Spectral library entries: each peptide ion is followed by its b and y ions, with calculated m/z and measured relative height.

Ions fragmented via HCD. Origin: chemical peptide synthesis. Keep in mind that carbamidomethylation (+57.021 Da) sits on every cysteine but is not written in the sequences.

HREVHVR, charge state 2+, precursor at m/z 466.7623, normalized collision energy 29
mass_to_charge 175.119, rel_int 100, id y1+
mass_to_charge 274.187, rel_int 4, id y2+
mass_to_charge 294.167, rel_int 10, id b2+
mass_to_charge 330.172, rel_int 27, id b5++
mass_to_charge 379.706, rel_int 18, id b6++
mass_to_charge 398.233, rel_int 17, id y6++
mass_to_charge 411.246, rel_int 3, id y3+
mass_to_charge 423.210, rel_int 6, id b3+
mass_to_charge 510.315, rel_int 11, id y4+
mass_to_charge 522.278, rel_int 4, id b4+
mass_to_charge 639.357, rel_int 42, id y5+
mass_to_charge 659.337, rel_int 29, id b5+
mass_to_charge 758.406, rel_int 43, id b6+

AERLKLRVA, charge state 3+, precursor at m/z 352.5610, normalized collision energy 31
mass_to_charge 189.123, rel_int 5, id y2+
mass_to_charge 201.087, rel_int 6, id b2+
mass_to_charge 345.224, rel_int 22, id y3+
mass_to_charge 357.188, rel_int 37, id b3+
mass_to_charge 428.298, rel_int 35, id y7++
mass_to_charge 434.280, rel_int 9, id b7++
mass_to_charge 458.309, rel_int 98, id y4+
mass_to_charge 483.814, rel_int 13, id b8++
mass_to_charge 492.819, rel_int 100, id y8++
mass_to_charge 586.404, rel_int 16, id y5+
mass_to_charge 598.367, rel_int 13, id b5+
mass_to_charge 699.488, rel_int 9, id y6+

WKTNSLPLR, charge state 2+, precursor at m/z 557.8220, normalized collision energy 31
mass_to_charge 175.119, rel_int 9, id y1+
mass_to_charge 315.182, rel_int 20, id b2+
mass_to_charge 385.256, rel_int 13, id y3+
mass_to_charge 416.229, rel_int 6, id b3+
mass_to_charge 464.782, rel_int 28, id y8++
mass_to_charge 498.340, rel_int 5, id y4+
mass_to_charge 585.372, rel_int 8, id y5+
mass_to_charge 699.415, rel_int 19, id y6+
mass_to_charge 730.388, rel_int 2, id b6+
mass_to_charge 800.462, rel_int 100, id y7+
mass_to_charge 928.557, rel_int 6, id y8+
mass_to_charge 940.525, rel_int 3, id b8+